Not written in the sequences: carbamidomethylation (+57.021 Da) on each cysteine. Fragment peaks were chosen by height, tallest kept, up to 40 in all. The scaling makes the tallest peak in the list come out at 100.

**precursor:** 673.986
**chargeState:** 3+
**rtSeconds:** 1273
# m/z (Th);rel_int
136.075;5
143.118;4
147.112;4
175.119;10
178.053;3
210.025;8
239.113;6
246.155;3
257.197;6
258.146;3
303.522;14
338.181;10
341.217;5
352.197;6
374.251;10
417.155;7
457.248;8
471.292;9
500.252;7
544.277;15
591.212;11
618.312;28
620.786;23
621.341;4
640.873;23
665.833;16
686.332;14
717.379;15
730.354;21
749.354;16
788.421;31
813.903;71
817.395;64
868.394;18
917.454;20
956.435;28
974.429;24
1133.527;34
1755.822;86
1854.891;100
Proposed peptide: THLYGWESEEAVEDARK
How sure: 0.99
PTMs: none
Elemental formula: C88H130N24O31
Theoretical neutral mass: 2018.9334 Da
Intensity explained: 27%
Backbone bonds with an ion: 10 of 16
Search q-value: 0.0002
Protein: cysteine desulfurase (CHLRE_02g146250v5, A0A2K3E3W0)
Location: 97-113
Observed mass: 2018.936 Da
Order not shown by the fragments: T1-H2, Y4-E7, E13-D14, A15-R16
Fragment matches: 136.075 is Imm-Y | 147.112 is y1 | 239.113 is b2 | 352.197 is b3 | 374.251 is y3 | 618.312 is y5 | 717.379 is y6 | 788.421 is y7 | 917.454 is y8 | 956.435 is b8-H2O | 974.429 is b8 | 1133.527 is y10
Likely also present: ACNAISWSPQGR (2+), giving 175.119 is y1 | 417.155 is b4 | 457.248 is y4 | 544.277 is y5 | 730.354 is y6

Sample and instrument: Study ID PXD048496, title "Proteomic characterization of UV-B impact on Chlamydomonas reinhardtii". Sample origin: Chlamydomonas reinhardtii. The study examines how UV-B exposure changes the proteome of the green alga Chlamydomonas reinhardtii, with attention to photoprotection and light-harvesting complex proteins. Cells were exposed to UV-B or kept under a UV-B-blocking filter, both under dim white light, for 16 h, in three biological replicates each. Sample details: material: cells, membrane-enriched pellet; treatment: UV-B; time: 16 h; medium: High Salt Medium. Proteins were digested with trypsin. Instrument = Q Exactive HF.